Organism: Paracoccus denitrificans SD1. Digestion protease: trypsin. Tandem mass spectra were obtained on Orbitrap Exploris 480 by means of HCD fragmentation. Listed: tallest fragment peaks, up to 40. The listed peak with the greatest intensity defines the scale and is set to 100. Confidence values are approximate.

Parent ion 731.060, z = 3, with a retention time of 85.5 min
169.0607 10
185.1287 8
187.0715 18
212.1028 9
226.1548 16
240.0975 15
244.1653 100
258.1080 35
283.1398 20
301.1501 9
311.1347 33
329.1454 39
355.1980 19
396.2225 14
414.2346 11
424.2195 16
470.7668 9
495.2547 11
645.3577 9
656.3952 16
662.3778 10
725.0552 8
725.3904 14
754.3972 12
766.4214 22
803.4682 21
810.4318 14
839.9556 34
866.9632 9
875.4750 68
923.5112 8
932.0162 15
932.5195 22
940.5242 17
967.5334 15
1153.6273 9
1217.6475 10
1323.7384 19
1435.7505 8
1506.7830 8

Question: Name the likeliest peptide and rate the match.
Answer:
1. EGAAIAFAHGLNVHFGLIEPK (confidence 99%)

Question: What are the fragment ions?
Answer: y2 (244.1653) | y6 (656.3952) | y7 (803.4682) | y8 (940.5242) | y8++ (470.7668) | y10 (1153.6273) | y12 (1323.7384) | y12++ (662.3778) | y14++ (766.4214) | y15++ (839.9556) | y16++ (875.4750) | y17++ (932.0162) | y18++ (967.5334) | y18+++ (645.3577) | b2 (187.0715) | b3 (258.1080) | b4 (329.1454) | y2-H2O (226.1548) | y3-H2O (355.1980) | y16-NH3++ (866.9632) | b2-H2O (169.0607) | b3-H2O (240.0975) | b4-H2O (311.1347) | b5-H2O (424.2195) | b6-H2O (495.2547) | a4 (301.1501) | parent-H2O+++ (725.0552) | parent-NH3+++ (725.3904) | int AI (185.1287) | y17++ isotope (932.5195)